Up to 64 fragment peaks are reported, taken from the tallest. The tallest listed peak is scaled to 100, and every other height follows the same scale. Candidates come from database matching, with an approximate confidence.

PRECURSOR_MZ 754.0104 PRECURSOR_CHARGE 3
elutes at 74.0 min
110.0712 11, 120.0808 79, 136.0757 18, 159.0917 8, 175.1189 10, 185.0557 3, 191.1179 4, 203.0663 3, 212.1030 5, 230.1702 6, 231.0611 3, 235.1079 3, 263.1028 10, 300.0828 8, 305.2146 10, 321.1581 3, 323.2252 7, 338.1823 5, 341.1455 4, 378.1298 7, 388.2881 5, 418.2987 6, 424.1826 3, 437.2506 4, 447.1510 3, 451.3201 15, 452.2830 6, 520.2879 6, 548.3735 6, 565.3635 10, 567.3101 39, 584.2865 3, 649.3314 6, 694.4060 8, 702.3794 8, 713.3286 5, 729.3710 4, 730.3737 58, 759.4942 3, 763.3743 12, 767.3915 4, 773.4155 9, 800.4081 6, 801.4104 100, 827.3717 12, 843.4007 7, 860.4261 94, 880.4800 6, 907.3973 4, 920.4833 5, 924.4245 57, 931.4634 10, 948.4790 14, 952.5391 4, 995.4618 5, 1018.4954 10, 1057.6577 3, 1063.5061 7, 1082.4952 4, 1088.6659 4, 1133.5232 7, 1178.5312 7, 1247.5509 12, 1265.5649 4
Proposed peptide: [TMTpro]-FDYAFDDSAPNEM[Oxidation]VYR 0.99
Bonds covered: 15 of 15; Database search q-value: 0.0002; Precursor neutral mass: 2259.009 Da; Residues whose order the peaks leave open: none
Annotated peaks: 120.0808 -> Imm-F, 136.0757 -> Imm-Y, 175.1189 -> y1, 185.0557 -> internal-DS-H2O, 203.0663 -> internal-DS, 212.1030 -> internal-PN, 231.0611 -> internal-DD, 235.1079 -> internal-YA, 263.1028 -> internal-FD, 305.2146 -> tag ion, 321.1581 -> y2-NH3, 338.1823 -> y2, 341.1455 -> internal-PNE, 378.1298 -> internal-FDD, 437.2506 -> y3, 452.2830 -> b1, 520.2879 -> y4-CH4SO, 567.3101 -> b2, 584.2865 -> y4, 649.3314 -> y5-CH4SO, 702.3794 -> a3, 713.3286 -> y5, 730.3737 -> b3, 763.3743 -> y6-CH4SO, 773.4155 -> a4, 801.4104 -> b4, 827.3717 -> y6, 860.4261 -> y7-CH4SO, 907.3973 -> y7-NH3, 920.4833 -> a5, 924.4245 -> y7, 931.4634 -> y8-CH4SO, 948.4790 -> b5, 995.4618 -> y8, 1018.4954 -> y9-CH4SO, 1063.5061 -> b6, 1082.4952 -> y9, 1133.5232 -> y10-CH4SO, 1178.5312 -> b7, 1247.5509 -> b8-H2O, 1265.5649 -> b8

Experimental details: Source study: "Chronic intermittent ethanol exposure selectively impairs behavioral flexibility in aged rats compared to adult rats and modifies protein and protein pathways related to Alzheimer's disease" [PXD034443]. The biological source of the sample is Rattus norvegicus. Proteins were proteolysed with trypsin. The mass spectrometer was Q Exactive HF.